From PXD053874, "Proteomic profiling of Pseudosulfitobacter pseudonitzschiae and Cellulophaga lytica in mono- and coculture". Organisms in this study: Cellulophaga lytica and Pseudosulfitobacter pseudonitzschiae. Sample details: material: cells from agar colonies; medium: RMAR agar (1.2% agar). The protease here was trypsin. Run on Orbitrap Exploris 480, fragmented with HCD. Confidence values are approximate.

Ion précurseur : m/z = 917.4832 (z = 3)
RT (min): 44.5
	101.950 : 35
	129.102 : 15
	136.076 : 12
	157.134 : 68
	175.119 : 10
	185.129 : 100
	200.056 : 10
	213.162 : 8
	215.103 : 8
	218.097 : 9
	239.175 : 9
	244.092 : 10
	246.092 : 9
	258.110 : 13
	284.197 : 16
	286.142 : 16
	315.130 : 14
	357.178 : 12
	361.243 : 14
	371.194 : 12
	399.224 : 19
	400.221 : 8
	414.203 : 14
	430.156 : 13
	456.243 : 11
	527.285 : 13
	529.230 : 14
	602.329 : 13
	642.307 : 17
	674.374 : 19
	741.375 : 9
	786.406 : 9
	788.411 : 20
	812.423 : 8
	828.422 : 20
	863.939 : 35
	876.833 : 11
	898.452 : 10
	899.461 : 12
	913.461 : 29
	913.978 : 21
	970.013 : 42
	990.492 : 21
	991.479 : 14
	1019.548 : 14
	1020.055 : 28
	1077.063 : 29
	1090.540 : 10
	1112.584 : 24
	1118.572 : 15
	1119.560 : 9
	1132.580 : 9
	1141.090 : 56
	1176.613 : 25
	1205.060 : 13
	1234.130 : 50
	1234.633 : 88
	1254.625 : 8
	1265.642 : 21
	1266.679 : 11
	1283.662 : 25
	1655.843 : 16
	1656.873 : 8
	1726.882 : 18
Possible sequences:
1) ALVDAGADVLVAGSFVFKSDNPTDTIK (0.99)
Modifications: none
Bonds covered: 17 of 26
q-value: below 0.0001
Species: Cellulophaga lytica
Stretches of unproven order: A1-L2, G13-V16, S19-D20, P22-D24, T25-K27
Interpreted peaks:
	101.950 : 35 (?)
	129.102 : 15 (y_1-H2O+)
	136.076 : 12 (?)
	157.134 : 68 (a_2+)
	175.119 : 10 (?)
	185.129 : 100 (b_2+)
	200.056 : 10 (?)
	213.162 : 8 (int. LV)
	215.103 : 8 (int. VD)
	218.097 : 9 (?)
	239.175 : 9 (?)
	244.092 : 10 (int. DAG)
	246.092 : 9 (?)
	258.110 : 13 (?)
	284.197 : 16 (b_3+)
	286.142 : 16 (int. VDA)
	315.130 : 14 (int. DAGA)
	357.178 : 12 (?)
	361.243 : 14 (y_3+)
	371.194 : 12 (?)
	399.224 : 19 (b_4+)
	400.221 : 8 (?)
	414.203 : 14 (?)
	430.156 : 13 (?)
	456.243 : 11 (?)
	527.285 : 13 (b_6+)
	529.230 : 14 (?)
	602.329 : 13 (?)
	642.307 : 17 (?)
	674.374 : 19 (y_6+)
	741.375 : 9 (?)
	786.406 : 9 (?)
	788.411 : 20 (y_7+)
	812.423 : 8 (b_9+)
	828.422 : 20 (y_15++)
	863.939 : 35 (y_16++)
	876.833 : 11 (?)
	898.452 : 10 (?)
	899.461 : 12 (?)
	913.461 : 29 (y_17++)
	913.978 : 21 (?)
	970.013 : 42 (y_18++)
	990.492 : 21 (y_9+)
	991.479 : 14 (?)
	1019.548 : 14 (y_19++)
	1020.055 : 28 (y_19++ isotope)
	1077.063 : 29 (y_20++)
	1090.540 : 10 (?)
	1112.584 : 24 (y_21++)
	1118.572 : 15 (y_10+)
	1119.560 : 9 (?)
	1132.580 : 9 (y_22-NH3++)
	1141.090 : 56 (y_22++)
	1176.613 : 25 (y_23++)
	1205.060 : 13 (?)
	1234.130 : 50 (y_24++)
	1234.633 : 88 (y_24++ isotope)
	1254.625 : 8 (?)
	1265.642 : 21 (y_11+)
	1266.679 : 11 (?)
	1283.662 : 25 (y_25++)
	1655.843 : 16 (y_15+)
	1656.873 : 8 (?)
	1726.882 : 18 (y_16+)